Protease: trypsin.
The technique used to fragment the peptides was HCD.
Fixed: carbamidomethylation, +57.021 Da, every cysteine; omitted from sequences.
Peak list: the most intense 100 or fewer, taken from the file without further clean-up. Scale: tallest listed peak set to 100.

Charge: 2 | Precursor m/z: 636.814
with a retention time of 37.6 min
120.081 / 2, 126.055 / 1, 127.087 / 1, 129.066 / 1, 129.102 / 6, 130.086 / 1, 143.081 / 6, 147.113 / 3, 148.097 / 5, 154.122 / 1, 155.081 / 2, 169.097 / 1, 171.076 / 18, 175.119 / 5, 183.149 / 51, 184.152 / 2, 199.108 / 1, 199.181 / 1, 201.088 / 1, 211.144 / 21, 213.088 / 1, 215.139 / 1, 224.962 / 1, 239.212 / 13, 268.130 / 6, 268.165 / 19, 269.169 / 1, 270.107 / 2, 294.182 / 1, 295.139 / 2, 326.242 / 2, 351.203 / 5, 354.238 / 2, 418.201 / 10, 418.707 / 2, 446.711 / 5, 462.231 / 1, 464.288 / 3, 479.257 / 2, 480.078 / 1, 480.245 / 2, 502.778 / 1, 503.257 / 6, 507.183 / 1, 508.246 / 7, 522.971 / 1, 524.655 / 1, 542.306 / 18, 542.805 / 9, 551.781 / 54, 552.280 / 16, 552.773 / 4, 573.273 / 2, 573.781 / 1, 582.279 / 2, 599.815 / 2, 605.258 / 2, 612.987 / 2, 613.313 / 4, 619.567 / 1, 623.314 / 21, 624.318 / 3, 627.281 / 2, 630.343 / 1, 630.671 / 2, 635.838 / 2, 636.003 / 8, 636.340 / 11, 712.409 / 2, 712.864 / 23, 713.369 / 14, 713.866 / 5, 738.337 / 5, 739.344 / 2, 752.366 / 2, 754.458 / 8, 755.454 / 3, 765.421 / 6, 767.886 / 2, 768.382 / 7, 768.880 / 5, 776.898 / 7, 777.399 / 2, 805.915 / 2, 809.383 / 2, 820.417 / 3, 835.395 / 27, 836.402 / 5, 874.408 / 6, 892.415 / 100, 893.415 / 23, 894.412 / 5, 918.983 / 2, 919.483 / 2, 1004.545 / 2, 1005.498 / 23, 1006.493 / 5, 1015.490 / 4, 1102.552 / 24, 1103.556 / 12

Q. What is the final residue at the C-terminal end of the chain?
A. Lysine [K].

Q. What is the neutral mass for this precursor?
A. From (m/z − 1.00728) × 2 we get 1271.613 Da.

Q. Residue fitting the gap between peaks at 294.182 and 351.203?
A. The separation is 57.021, consistent with glycine (G) at residue mass 57.021.

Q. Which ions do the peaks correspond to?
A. 147.113 is y1 +K, 294.182 is y2 +F, 351.203 is y3 +G, 479.257 is y4 +Q, 623.314 is y6 +GS, 738.337 is y7 +D, 835.395 is y8 +P, 418.201 is y8++, 892.415 is y9 +G, 446.711 is y9++, 1005.498 is y10 +L, 503.257 is y10++, 1102.552 is y11 +P, 551.781 is y11++, 171.076 is b1 +[+42.0106]-Q, 268.130 is b2 +P, 129.102 is y1-H2O, 130.086 is y1-NH3, 462.231 is y4-NH3, 874.408 is y9-H2O, 143.081 is a1, 127.087 is int. GP-CO, 155.081 is int. GP, 183.149 is int. PL-CO, 211.144 is int. PL, 213.088 is int. PD, 268.165 is int. PLG, 270.107 is int. GPD, 480.245 is int. PLGPD, 120.081 is immonium F, 184.152 is int. PL-CO 13C, 269.169 is int. PLG 13C, 418.707 is y8++ 13C, 552.280 is y11++ 13C, 624.318 is y6 13C, 739.344 is y7 13C, 836.402 is y8 13C, 893.415 is y9 13C, 894.412 is y9 13C2, 1006.493 is y10 13C, 1103.556 is y11 13C

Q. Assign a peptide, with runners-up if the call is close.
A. [+42.0106]-QPLGPDGSQGFK (high, 99%)